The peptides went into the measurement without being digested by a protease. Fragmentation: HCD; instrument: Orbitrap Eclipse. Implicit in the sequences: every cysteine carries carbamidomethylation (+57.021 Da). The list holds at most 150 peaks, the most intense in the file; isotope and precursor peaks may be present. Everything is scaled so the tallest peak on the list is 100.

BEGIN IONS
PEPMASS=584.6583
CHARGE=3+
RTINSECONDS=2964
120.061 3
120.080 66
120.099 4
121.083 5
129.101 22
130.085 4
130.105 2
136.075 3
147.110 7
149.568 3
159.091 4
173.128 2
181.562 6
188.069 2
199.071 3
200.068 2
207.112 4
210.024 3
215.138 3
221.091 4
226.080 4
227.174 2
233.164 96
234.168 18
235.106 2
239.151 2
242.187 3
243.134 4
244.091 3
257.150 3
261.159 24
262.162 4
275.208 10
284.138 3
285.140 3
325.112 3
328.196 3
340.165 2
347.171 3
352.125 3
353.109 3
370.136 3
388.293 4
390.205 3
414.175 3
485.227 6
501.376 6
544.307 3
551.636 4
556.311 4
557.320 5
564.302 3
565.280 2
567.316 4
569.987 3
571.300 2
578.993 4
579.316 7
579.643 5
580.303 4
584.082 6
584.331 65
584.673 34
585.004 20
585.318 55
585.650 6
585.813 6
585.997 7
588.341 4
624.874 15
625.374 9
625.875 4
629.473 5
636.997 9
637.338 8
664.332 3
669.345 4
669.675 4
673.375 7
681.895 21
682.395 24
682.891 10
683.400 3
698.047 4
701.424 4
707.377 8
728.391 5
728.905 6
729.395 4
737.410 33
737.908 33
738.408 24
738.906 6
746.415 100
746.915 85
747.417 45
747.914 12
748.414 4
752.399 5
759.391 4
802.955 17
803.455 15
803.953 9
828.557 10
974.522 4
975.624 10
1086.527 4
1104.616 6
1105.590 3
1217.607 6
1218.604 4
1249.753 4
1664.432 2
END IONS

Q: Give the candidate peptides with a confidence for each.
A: FIENGSEFAQKLLKK
P(correct): 99%
Other possibilities: none close

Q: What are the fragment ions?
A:
m/z 275.208: y2
m/z 388.293: y3
m/z 501.376: y4
m/z 629.473: y5
m/z 828.557: y7
m/z 975.624: y8
m/z 624.874: y11 2+
m/z 681.895: y12 2+
m/z 746.415: y13 2+
m/z 802.955: y14 2+
m/z 261.159: b2
m/z 390.205: b3
m/z 130.085: y1-NH3
m/z 673.375: y12-NH3 2+
m/z 737.410: y13-H2O 2+
m/z 737.908: y13-NH3 2+
m/z 233.164: a2
m/z 578.993: precursor-NH3 3+
m/z 215.138: IE-CO internal
m/z 227.174: LL internal
m/z 242.187: KL internal
m/z 243.134: IE internal
m/z 244.091: EN internal
m/z 328.196: AQK internal
m/z 347.171: FAQ internal
m/z 120.080: immonium F
m/z 121.083: immonium F isotope
m/z 234.168: a2 isotope
m/z 262.162: b2 isotope
m/z 625.374: y11 2+ isotope
m/z 625.875: y11 2+ 2nd isotope
m/z 682.395: y12 2+ isotope
m/z 682.891: y12 2+ 2nd isotope
m/z 738.408: y13-NH3 2+ isotope
m/z 738.906: y13-NH3 2+ 2nd isotope
m/z 746.915: y13 2+ isotope
m/z 747.417: y13 2+ 2nd isotope
m/z 747.914: y13 2+ 3rd isotope
m/z 803.455: y14 2+ isotope
m/z 803.953: y14 2+ 2nd isotope

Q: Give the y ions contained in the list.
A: y2, y3, y4, y5, y7, y8, y11, y12, y13 and y14.